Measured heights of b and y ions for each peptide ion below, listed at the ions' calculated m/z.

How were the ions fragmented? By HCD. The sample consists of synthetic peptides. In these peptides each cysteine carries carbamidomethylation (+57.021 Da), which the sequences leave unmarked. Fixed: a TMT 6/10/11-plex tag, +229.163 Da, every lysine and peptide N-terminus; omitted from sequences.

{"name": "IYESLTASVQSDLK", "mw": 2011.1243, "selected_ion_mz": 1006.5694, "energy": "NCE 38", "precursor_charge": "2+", "mz_array": [343.254, 376.276, 489.360, 506.318, 604.387, 635.360, 691.419, 722.392, 819.477, 835.476, 918.546, 936.524, 1005.578, 1007.561, 1076.615, 1094.593, 1177.663, 1193.661, 1290.747, 1321.720, 1377.779, 1408.752, 1506.821, 1523.779, 1669.885], "intensity_array": [76, 65, 100, 34, 17, 50, 24, 42, 21, 27, 18, 24, 20, 19, 22, 15, 13, 2, 5, 3, 7, 2, 4, 8, 5], "label": ["b1+", "y1+", "y2+", "b2+", "y3+", "b3+", "y4+", "b4+", "y5+", "b5+", "y6+", "b6+", "y7+", "b7+", "y8+", "b8+", "y9+", "b9+", "y10+", "b10+", "y11+", "b11+", "y12+", "b12+", "y13+"]}

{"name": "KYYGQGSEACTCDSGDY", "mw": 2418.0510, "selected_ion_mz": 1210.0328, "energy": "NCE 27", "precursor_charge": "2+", "mz_array": [587.428, 686.369, 716.219, 721.888, 750.491, 801.903, 817.267, 852.427, 913.555, 932.442, 977.298, 989.956, 1033.472, 1048.335, 1061.982, 1098.635, 1119.496, 1371.731, 1442.768, 1602.799], "intensity_array": [9, 4, 7, 7, 6, 12, 9, 10, 11, 18, 6, 100, 24, 4, 15, 9, 93, 10, 7, 3], "label": ["b1+", "b8++", "y6+", "b9++", "b2+", "b10++", "y7+", "b11++", "b3+", "b12++", "y8+", "b13++", "b14++", "y9+", "b15++", "b5+", "b16++", "b8+", "b9+", "b10+"]}

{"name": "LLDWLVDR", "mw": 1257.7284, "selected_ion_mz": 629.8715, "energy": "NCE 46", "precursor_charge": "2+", "mz_array": [175.119, 290.146, 343.254, 389.214, 456.338, 502.298, 571.365, 688.378, 757.445, 803.405, 870.529, 916.489], "intensity_array": [92, 8, 30, 5, 13, 5, 100, 40, 19, 3, 4, 3], "label": ["y1+", "y2+", "b1+", "y3+", "b2+", "y4+", "b3+", "y5+", "b4+", "y6+", "b5+", "y7+"]}

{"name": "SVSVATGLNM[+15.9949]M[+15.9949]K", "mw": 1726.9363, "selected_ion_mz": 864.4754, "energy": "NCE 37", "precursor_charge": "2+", "mz_array": [317.202, 376.276, 416.271, 503.303, 523.311, 602.371, 673.408, 774.456, 831.477, 944.561, 1058.604], "intensity_array": [77, 46, 62, 100, 8, 73, 73, 38, 38, 35, 27], "label": ["b1+", "y1+", "b2+", "b3+", "y2+", "b4+", "b5+", "b6+", "b7+", "b8+", "b9+"]}

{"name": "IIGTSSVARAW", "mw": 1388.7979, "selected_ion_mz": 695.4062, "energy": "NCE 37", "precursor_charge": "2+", "mz_array": [205.097, 276.134, 343.254, 432.235, 456.338, 503.272, 513.360, 557.843, 593.361, 614.407, 689.373, 701.440, 776.405, 788.472, 877.453, 887.540, 934.474, 958.577, 1047.558], "intensity_array": [16, 18, 100, 6, 36, 6, 11, 58, 12, 13, 7, 13, 10, 35, 8, 15, 45, 13, 62], "label": ["y1+", "y2+", "b1+", "y3+", "b2+", "y4+", "b3+", "b9++", "b10++", "b4+", "y6+", "b5+", "y7+", "b6+", "y8+", "b7+", "y9+", "b8+", "y10+"]}

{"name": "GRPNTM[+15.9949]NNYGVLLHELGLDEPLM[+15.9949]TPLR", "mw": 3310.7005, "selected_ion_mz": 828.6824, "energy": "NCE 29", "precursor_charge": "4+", "mz_array": [175.119, 385.256, 486.303, 583.978, 604.984, 647.314, 647.998, 675.825, 685.693, 704.700, 725.359, 742.395, 750.392, 780.737, 781.901, 818.922, 823.751, 838.443, 843.476, 875.464, 972.518, 1087.545, 1200.629, 1257.651, 1370.735, 1499.777], "intensity_array": [10, 10, 5, 5, 33, 5, 100, 19, 33, 52, 52, 14, 14, 33, 86, 10, 19, 71, 43, 5, 29, 33, 14, 48, 29, 14], "label": ["y1+", "y3+", "y4+", "y15+++", "b14+++", "b9++", "b15+++", "b10++", "b16+++", "b17+++", "b11++", "b18+++", "y13++", "b19+++", "b12++", "y14++", "b20+++", "b13++", "y7+", "y15++", "y8+", "y9+", "y10+", "y11+", "y12+", "y13+"]}

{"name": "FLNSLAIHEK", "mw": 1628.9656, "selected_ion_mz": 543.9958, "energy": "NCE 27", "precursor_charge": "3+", "mz_array": [321.692, 376.276, 377.239, 378.234, 413.753, 470.295, 490.323, 505.318, 513.811, 563.335, 570.832, 604.366, 627.374, 627.856, 642.377, 691.398, 755.461, 804.482, 826.498, 875.519, 988.603], "intensity_array": [100, 29, 1, 28, 12, 2, 2, 67, 1, 34, 1, 4, 3, 18, 60, 17, 8, 12, 5, 41, 29], "label": ["y3++", "y1+", "b1+", "y4++", "y5++", "y6++", "b2+", "y2+", "y7++", "b8++", "y8++", "b3+", "y9++", "b9++", "y3+", "b4+", "y4+", "b5+", "y5+", "b6+", "b7+"]}